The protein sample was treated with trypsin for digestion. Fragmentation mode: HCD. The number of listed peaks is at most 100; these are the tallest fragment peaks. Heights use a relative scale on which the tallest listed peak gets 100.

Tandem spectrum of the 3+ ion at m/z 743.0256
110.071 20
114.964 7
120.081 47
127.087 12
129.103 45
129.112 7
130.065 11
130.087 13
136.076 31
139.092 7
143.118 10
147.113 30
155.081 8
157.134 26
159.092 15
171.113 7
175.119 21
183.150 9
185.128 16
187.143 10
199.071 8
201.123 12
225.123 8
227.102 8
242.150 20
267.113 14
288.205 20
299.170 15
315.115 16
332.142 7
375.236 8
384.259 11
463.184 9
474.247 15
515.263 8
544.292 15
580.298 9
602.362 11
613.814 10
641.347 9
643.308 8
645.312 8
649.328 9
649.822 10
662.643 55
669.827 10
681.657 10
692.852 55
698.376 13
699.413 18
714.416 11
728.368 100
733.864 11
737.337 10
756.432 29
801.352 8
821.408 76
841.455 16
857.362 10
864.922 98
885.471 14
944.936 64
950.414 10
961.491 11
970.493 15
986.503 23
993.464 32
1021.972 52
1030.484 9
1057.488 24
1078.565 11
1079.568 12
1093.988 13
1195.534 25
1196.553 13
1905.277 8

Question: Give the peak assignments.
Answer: y14²⁺ = 728.37, y16²⁺ = 864.92, y15²⁺ = 821.41, y17²⁺ = 944.94, y18³⁺ = 662.64, y13²⁺ = 692.85, y19²⁺ = 1021.97, y18²⁺ = 993.46, a2 = 157.13, y20²⁺ = 1057.49, y1 = 175.12, b3 = 242.15, b2 = 185.13, W immonium = 159.09, GP-CO internal = 127.09, y19³⁺ = 681.66, y11²⁺ = 613.81, y12²⁺ = 649.33, GP internal = 155.08, R immonium = 129.11

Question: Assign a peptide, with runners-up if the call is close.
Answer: IAGPC(cam)SWASAC(cam)WIRPGGGAPR, probability 0.99